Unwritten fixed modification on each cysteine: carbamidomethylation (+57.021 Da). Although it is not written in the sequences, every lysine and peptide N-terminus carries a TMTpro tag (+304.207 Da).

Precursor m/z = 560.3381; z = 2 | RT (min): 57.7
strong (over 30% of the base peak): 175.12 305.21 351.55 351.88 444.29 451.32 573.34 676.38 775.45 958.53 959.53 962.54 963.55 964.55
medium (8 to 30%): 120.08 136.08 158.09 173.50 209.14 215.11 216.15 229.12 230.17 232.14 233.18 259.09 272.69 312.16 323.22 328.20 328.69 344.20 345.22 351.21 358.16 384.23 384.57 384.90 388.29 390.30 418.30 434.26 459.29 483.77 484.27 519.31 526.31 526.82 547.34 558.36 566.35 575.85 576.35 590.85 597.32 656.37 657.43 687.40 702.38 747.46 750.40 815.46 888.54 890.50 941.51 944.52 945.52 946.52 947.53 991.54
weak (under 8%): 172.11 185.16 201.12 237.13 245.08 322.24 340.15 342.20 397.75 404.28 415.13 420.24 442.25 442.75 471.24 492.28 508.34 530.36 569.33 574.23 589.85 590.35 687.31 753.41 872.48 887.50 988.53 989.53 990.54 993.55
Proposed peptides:
- LEEVLGR: 0.99
Formula: C43[13C]7H87N11[15N]2O15
Calculated mass: 1118.6620 Da
Error: -0.3 ppm
Share of listed intensity explained: 27%
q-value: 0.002
Observed mass: 1118.662 Da
Order taken from the database: none
Assigned peaks:
| m/z | ion |
|---|---|
| 175.12 | y1 |
| 676.38 | b3 |
| 444.29 | y4 |
| 305.21 | intact tag |
| 775.45 | b4 |
| 573.34 | y5 |
| 215.11 | y2-17 |
| 158.09 | y1-17 |
| 418.30 | b1 |
| 328.20 | y3-17 |
| 547.34 | b2 |
| 345.22 | y3 |
| 232.14 | y2 |
| 358.16 | EEV internal |
| 390.30 | a1 |
| 702.38 | y6 |
| 747.46 | a4 |
| 888.54 | b5 |
| 471.24 | EEVL internal |
| 342.20 | EVL internal |
| 340.15 | EEV-18 internal |

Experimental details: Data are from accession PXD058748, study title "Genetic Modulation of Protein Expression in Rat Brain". Taxon: Rattus norvegicus. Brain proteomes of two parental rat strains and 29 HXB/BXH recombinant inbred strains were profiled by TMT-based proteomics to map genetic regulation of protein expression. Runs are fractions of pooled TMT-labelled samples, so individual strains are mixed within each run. Conditions of this sample: material: whole brain. The sample was digested using trypsin. Tandem mass spectra were obtained on Orbitrap Fusion by means of HCD fragmentation.